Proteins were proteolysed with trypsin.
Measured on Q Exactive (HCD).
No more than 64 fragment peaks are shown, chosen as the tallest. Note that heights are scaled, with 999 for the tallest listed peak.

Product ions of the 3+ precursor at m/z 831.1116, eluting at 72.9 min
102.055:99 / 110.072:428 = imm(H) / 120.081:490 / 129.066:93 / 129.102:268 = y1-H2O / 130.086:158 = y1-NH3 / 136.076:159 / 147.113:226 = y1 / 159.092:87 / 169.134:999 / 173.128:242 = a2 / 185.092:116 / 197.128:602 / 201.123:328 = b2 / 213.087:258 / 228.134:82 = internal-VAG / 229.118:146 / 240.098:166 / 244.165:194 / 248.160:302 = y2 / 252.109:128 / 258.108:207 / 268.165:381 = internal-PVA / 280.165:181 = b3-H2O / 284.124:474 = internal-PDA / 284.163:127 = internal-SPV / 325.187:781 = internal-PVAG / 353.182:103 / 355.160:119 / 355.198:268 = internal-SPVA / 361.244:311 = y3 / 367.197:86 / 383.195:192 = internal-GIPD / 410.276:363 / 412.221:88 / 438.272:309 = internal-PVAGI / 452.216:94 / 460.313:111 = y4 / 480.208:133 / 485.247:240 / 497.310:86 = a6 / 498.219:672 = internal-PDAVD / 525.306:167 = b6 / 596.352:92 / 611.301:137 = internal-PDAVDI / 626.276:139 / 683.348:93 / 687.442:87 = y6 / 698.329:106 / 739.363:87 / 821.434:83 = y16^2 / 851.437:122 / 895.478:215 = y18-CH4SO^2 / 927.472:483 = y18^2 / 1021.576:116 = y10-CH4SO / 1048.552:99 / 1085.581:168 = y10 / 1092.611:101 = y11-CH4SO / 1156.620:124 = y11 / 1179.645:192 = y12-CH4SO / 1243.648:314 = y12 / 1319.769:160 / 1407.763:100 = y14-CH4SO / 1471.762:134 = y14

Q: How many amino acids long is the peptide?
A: 25 amino acid residues.

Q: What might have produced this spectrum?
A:
1. LSPVAGIPDAVDISAGGM[Oxidation]HNLVLTK	very high

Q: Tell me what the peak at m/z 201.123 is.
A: mz=201.123; ion=b2; description=the first 2 residues (LS), charge 1+

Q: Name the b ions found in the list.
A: b2 and b6.

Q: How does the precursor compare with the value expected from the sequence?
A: With a calculated m/z of 831.1123, the error comes to -0.9 ppm.

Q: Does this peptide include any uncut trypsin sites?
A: There are none.